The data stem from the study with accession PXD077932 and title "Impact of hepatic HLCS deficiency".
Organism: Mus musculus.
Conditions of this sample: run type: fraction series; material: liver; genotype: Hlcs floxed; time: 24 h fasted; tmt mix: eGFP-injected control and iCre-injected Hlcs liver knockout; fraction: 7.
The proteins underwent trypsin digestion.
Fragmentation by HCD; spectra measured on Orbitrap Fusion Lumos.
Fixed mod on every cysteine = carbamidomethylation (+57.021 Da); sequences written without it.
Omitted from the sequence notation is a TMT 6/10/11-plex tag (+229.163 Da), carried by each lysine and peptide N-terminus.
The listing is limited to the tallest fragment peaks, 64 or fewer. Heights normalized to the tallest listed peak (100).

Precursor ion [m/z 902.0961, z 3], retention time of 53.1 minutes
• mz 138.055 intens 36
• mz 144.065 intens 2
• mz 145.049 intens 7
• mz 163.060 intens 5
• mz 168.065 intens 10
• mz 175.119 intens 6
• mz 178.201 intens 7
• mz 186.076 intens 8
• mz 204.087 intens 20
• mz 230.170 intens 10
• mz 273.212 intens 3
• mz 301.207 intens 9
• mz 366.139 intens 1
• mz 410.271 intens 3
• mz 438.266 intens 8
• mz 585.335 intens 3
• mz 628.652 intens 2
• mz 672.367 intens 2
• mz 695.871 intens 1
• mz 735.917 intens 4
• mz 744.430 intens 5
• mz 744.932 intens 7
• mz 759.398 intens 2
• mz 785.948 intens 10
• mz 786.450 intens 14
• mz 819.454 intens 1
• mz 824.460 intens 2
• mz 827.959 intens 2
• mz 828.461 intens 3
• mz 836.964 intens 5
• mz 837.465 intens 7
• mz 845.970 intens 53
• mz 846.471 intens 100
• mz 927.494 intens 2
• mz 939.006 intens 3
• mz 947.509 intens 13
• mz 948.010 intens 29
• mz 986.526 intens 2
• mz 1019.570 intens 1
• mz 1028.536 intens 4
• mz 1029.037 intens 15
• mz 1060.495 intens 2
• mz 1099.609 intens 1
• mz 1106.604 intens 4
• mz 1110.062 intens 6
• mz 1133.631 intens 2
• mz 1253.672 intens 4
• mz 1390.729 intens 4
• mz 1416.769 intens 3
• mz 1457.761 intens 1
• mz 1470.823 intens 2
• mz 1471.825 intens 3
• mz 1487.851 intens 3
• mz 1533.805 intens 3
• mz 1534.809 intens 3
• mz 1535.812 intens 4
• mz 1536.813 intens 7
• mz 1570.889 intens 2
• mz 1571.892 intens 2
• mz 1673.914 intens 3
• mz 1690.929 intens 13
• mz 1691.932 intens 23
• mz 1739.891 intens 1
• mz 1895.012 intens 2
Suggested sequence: AHFSSLN[Glycan:HexNAc2Hex5]LTIR 90%
Modified residues: an N-glycan of composition HexNAc2Hex5 on N7; Formula: C110[13C]4H187N20[15N]O53; Calculated mass: 2703.2688 Da; Precursor error: -0.8 ppm; Share of listed intensity explained: 72%; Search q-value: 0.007; Species: Mus musculus
Peaks accounted for:
| m/z | ion |
|---|---|
| 138.06 | oxonium HexNAc fragment |
| 144.07 | oxonium HexNAc fragment |
| 168.07 | oxonium HexNAc-2H2O |
| 175.12 | y1 |
| 186.08 | oxonium HexNAc-H2O |
| 204.09 | oxonium HexNAc |
| 230.17 | cleaved tag |
| 273.21 | a1 |
| 301.21 | b1 |
| 366.14 | oxonium HexHexNAc |
| 410.27 | a2 |
| 438.27 | b2 |
| 585.34 | b3 |
| 672.37 | b4 |
| 744.43 | Y0 2+ |
| 744.93 | Y0 2+ isotope |
| 759.40 | b5 |
| 845.97 | Y1 2+ |
| 846.47 | Y1 2+ isotope |
| 947.51 | Y2 2+ |
| 948.01 | Y2 2+ isotope |
| 986.53 | b7 |
| 1028.54 | Y3 2+ |
| 1099.61 | b8 |
| 1487.85 | Y0 |
| 1690.93 | Y1 |
| 1691.93 | Y1 isotope |